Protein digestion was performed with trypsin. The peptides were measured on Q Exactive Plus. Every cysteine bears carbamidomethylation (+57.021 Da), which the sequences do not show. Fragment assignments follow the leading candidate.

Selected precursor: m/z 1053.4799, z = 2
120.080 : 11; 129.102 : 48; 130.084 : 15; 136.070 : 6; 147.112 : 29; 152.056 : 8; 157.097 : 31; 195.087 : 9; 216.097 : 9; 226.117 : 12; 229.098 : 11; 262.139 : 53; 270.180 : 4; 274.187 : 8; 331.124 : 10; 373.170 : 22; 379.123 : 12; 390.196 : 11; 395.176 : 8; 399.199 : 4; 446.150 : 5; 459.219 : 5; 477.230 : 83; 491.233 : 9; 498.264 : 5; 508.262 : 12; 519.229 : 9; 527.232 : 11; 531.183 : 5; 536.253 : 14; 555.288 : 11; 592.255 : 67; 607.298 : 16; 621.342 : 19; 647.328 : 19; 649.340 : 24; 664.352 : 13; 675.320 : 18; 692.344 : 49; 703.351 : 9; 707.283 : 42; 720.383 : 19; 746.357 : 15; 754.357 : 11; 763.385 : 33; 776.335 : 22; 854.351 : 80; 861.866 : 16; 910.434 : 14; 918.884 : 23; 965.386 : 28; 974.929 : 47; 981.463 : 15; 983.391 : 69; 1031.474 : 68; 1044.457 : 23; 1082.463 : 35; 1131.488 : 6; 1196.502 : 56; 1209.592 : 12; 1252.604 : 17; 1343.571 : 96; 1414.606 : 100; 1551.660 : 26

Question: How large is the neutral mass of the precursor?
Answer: 2104.945 Da, calculated as (m/z − 1.00728) × 2.

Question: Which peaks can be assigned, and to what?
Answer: 1414.606 is y12; 1343.571 is y11; 477.230 is y4; 854.351 is y7; 983.391 is y8; 592.255 is y5; 1196.502 is y10; 262.139 is y2; 692.344 is b6; 129.102 is a1; 707.283 is y6; 1082.463 is y9; 763.385 is b7; 157.097 is b1; 147.112 is y1; 965.386 is y8-H2O; 1551.660 is y13; 918.884 is y16(2+); 373.170 is y3-NH3; 776.335 is y13(2+); 675.320 is b6-NH3; 1252.604 is b11; 861.866 is y15(2+); 746.357 is b7-NH3; 664.352 is a6; 390.196 is y3; 120.080 is Imm-F; 555.288 is b5; 331.124 is internal-DSQ; 195.087 is internal-GH; 216.097 is internal-SQ; 498.264 is b4; 459.219 is y4-H2O; 446.150 is internal-DDSQ; 399.199 is internal-LNNG; 270.180 is b2

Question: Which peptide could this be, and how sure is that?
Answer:
1. [+43.0058]-ILNNGHAFNVEFDDSQDK (90%)

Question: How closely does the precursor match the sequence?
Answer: The calculated value is m/z 1053.4798, and the resulting error is +0.1 ppm.

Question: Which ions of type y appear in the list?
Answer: y1, y2, y3, y4, y5, y6, y7, y8, y9, y10, y11, y12, y13, y15 and y16.

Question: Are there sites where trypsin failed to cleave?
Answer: No missed cleavages.

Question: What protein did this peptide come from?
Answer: Carbonic anhydrase 2 (CA2, P00918), residues 59 to 76.